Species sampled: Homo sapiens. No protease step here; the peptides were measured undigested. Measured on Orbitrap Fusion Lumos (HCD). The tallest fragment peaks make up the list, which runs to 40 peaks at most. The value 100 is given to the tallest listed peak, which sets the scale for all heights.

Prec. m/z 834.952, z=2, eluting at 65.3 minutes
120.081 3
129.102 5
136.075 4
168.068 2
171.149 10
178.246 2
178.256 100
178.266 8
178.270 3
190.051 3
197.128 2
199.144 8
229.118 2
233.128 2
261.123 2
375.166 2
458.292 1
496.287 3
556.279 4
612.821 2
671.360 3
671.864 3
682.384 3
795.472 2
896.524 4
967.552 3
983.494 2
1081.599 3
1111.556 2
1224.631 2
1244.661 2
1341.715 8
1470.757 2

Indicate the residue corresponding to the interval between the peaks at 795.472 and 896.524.
The distance between the peaks is 101.052, which fits the residue mass of threonine (T), 101.048.

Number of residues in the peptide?
Residues: 15.

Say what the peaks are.
* 496.29 = y4
* 682.38 = y6
* 795.47 = y7
* 896.52 = y8
* 967.55 = y9
* 1081.60 = y10
* 1244.66 = y11
* 1341.72 = y12
* 671.36 = y12++
* 1470.76 = y13
* 199.14 = b2
* 171.15 = a2
* 375.17 = internal PYN
* 136.08 = imm. Y
* 671.86 = y12++ isotope

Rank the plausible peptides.
VVEPYNATLSVHQLV
Conf.: 0.99

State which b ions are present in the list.
b2.

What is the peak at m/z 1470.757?
m/z: 1470.757 | Ion: y13 | Description: the last 13 residues (EPYNATLSVHQLV), charge 1+

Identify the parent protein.
Tubulin beta-4A chain (TUBB4A, P04350), residues 179 to 193; it is shared, with other genes numbering 5.